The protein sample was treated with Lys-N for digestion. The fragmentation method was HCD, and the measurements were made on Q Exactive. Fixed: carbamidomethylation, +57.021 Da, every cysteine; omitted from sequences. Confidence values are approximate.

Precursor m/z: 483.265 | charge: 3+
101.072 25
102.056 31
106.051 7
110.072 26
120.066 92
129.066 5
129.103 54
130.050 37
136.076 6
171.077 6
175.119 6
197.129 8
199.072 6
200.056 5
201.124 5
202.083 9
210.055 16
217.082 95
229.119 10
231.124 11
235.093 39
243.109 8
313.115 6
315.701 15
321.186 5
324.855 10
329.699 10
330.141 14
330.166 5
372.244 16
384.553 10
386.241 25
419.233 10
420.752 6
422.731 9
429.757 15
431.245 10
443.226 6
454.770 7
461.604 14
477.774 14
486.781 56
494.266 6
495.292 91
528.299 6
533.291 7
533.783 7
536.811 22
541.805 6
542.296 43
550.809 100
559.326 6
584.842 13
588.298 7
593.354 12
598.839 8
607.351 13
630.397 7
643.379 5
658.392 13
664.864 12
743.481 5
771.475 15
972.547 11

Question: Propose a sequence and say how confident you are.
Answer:
1. KHRHVISNQLDT 99%

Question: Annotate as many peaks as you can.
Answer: 550.809 = b9 2+, 217.082 = y2-H2O, 120.066 = y1, 486.781 = b8 2+, 542.296 = b4-NH3, 235.093 = y2, 102.056 = y1-H2O, 110.072 = imm(H), 386.241 = b6 2+, 101.072 = imm(Q), 771.475 = b6, 429.757 = b7 2+, 477.774 = b8-H2O 2+, 330.141 = SNQ internal, 658.392 = b5, 607.351 = b10 2+, 664.864 = b11 2+, 972.547 = b8, 329.699 = b5 2+, 229.119 = LD internal, 202.083 = SN internal, 598.839 = b10-NH3 2+, 243.109 = NQ internal, 630.397 = a5, 443.226 = ISNQ internal, 559.326 = b4, 420.752 = b7-H2O 2+, 541.805 = b9-H2O 2+, 321.186 = b5-NH3 2+, 330.166 = y3-H2O, 743.481 = a6, 201.124 = IS internal

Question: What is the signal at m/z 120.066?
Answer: The ion y1 accounts for m/z 120.066: the last residue (T), charge 1+.

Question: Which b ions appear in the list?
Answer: b4, b5, b6, b7, b8, b9, b10 and b11.

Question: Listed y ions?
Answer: y1 and y2.